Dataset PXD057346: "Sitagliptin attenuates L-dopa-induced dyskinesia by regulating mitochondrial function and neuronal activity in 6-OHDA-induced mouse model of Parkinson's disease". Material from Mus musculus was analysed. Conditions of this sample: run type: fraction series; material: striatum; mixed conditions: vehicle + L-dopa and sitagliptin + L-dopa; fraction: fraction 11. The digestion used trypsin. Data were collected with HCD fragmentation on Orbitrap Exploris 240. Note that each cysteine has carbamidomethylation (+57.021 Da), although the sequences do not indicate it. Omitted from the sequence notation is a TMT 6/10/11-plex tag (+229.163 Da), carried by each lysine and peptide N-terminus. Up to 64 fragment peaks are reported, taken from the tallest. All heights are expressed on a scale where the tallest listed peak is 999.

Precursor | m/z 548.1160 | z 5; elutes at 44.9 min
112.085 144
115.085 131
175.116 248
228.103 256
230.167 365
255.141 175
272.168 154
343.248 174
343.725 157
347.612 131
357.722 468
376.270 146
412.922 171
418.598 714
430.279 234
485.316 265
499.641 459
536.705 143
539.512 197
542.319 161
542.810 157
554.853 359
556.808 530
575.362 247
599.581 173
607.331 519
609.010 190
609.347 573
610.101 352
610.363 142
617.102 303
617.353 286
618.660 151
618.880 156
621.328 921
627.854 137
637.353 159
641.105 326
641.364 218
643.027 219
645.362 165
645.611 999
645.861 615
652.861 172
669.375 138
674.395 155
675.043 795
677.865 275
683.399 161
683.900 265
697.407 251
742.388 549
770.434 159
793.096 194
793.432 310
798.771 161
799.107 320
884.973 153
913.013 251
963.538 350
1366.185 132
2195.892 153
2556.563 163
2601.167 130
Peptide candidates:
1. LSQRPTAEELEQRNILKPR (very strong)
Formula: C113[13C]8H208N34[15N]2O35; Error: -13.7 ppm; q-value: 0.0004; Protein: Phosphatase and actin regulator 1 (Phactr1, Q2M3X8); Position in protein: 466-484; Species: Mus musculus; Observed mass: 2735.544 Da; Residues the ladder does not order: Q3-R4, A7-E8, Q12-R13, N14-K17
Fragment annotation: 621.328 b9^2+; 675.043 y15^3+; 418.598 y8^3+; 742.388 b11^2+; 556.808 b8^2+; 357.722 b4^2+; 230.167 tag ion; 554.853 y7-NH3^2+; 963.538 y14^2+; 799.107 y18^3+ isotope; 677.865 b10^2+; 683.900 y9-NH3^2+ isotope; 485.316 y6^2+; 697.407 b4-NH3; 913.013 y13^2+; 175.116 y1; 430.279 b2; 609.010 y13^3+; 255.141 y2-NH3; 343.248 b1; 542.319 y11^3+; 798.771 y18^3+; 683.399 y9-NH3^2+; 618.880 y8-NH3^2+; 272.168 y2; 112.085 R-NH3 immonium